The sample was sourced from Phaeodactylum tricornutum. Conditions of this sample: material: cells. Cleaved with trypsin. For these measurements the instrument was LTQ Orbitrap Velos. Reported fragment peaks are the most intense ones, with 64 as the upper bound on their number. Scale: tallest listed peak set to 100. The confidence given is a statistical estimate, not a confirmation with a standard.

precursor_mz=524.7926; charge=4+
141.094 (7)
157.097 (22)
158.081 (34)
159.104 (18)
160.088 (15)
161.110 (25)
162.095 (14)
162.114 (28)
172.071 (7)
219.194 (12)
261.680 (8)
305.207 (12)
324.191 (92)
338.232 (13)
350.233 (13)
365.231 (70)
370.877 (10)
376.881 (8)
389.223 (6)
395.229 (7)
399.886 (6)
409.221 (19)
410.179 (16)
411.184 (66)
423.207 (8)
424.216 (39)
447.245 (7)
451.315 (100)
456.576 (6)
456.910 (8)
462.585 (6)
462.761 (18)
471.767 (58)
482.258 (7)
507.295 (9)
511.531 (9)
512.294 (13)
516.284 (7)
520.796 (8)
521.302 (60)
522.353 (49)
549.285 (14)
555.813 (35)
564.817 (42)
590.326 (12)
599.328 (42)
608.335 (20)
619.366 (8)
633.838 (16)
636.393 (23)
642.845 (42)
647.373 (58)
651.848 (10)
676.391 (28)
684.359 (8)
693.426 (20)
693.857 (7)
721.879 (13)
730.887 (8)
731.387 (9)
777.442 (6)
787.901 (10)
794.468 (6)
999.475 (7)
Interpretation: [iTRAQ8plex]-RADPPTVSSSTGNAK[iTRAQ8plex] - 0.99
Chemical formula: C74[13C]14H150N26[15N]2O30; Precursor error: -3.3 ppm; Cleavages seen: 10 of 14; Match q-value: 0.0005; Source protein: CS domain-containing protein (PTTT1_LOCUS4428, A0A8J9SNE4); Precursor neutral mass: 2095.141 Da; Stretches of unproven order: R1-D3, P4-T6
Fragment annotation: 451.315 y1, 522.353 y2, 261.680 y2++, 636.393 y3, 693.426 y4, 794.468 y5, 647.373 b3, 324.191 b3++, 471.767 b6++, 521.302 b7++, 564.817 b8++, 608.335 b9++, 651.848 b10++, 730.887 b12++, 787.901 b13++, 619.366 y3-NH3, 676.391 y4-NH3, 777.442 y5-NH3, 389.223 y5-NH3++, 462.761 b6-H2O++, 512.294 b7-H2O++, 555.813 b8-H2O++, 599.328 b9-H2O++, 642.845 b10-H2O++, 693.857 b11-NH3++, 721.879 b12-H2O++, 172.071 int GN, 395.229 int PPTV, 411.184 int DPPT, 482.258 int PPTVS, 731.387 b12++ M+1